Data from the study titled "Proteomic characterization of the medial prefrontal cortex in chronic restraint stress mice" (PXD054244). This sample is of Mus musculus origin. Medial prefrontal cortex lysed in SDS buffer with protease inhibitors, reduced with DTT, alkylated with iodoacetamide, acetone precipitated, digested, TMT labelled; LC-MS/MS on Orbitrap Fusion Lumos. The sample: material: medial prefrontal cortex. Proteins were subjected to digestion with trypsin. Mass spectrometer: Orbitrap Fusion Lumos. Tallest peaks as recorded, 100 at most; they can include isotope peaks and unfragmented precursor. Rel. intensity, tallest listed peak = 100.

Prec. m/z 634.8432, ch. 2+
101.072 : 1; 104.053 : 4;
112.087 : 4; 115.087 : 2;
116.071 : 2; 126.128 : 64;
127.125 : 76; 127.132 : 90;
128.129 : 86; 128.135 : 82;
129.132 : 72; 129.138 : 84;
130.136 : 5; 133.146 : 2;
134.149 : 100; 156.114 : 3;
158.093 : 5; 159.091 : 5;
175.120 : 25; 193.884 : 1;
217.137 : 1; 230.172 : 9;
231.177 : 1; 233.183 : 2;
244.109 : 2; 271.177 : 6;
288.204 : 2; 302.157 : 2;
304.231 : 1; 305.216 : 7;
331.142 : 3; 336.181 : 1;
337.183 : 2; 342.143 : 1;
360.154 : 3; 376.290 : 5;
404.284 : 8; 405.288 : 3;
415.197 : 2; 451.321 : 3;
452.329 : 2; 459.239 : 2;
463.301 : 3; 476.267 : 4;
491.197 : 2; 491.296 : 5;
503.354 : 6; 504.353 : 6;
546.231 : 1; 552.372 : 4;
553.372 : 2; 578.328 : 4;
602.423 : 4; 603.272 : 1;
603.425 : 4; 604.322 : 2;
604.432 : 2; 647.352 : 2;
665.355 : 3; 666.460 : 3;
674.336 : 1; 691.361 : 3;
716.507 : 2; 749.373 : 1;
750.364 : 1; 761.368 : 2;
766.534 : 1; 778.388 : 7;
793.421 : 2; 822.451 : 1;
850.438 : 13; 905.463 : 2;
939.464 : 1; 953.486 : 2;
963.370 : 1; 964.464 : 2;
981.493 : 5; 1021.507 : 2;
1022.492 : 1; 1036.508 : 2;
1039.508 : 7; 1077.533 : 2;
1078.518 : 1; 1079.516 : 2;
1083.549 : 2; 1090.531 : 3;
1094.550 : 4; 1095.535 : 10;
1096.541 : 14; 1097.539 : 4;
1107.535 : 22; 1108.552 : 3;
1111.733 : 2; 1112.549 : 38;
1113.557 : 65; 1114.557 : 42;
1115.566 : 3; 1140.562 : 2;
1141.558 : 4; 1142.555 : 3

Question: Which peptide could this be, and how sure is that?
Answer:
1. (tmtpro)-WSSQGMLR (0.99)

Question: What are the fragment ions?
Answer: 175.120 is y1+; 288.204 is y2+; 476.267 is y4+; 604.322 is y5+; 691.361 is y6+; 778.388 is y7+; 491.296 is b1+; 578.328 is b2+; 665.355 is b3+; 793.421 is b4+; 850.438 is b5+; 981.493 is b6+; 1094.550 is b7+; 158.093 is y1-NH3+; 271.177 is y2-NH3+; 459.239 is y4-NH3+; 674.336 is y6-NH3+; 337.183 is y6-H2O++; 761.368 is y7-NH3+; 647.352 is b3-H2O+; 964.464 is b6-NH3+; 1077.533 is b7-NH3+; 463.301 is a1+; 822.451 is a5+; 953.486 is a6+; 302.157 is int. GML; 360.154 is int. SSQG; 101.072 is immonium Q; 104.053 is immonium M; 112.087 is immonium R-NH3; 159.091 is immonium W; 305.216 is whole tag; 126.128 is reporter ion; 127.125 is reporter ion; 127.132 is reporter ion; 128.129 is reporter ion; 128.135 is reporter ion; 129.132 is reporter ion; 129.138 is reporter ion; 130.136 is reporter ion; 133.146 is reporter ion; 134.149 is reporter ion

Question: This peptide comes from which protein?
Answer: Heat shock 70 kDa protein 12A (Hspa12a, Q8K0U4), residues 435 to 442; the same sequence is also encoded elsewhere (other genes: 1).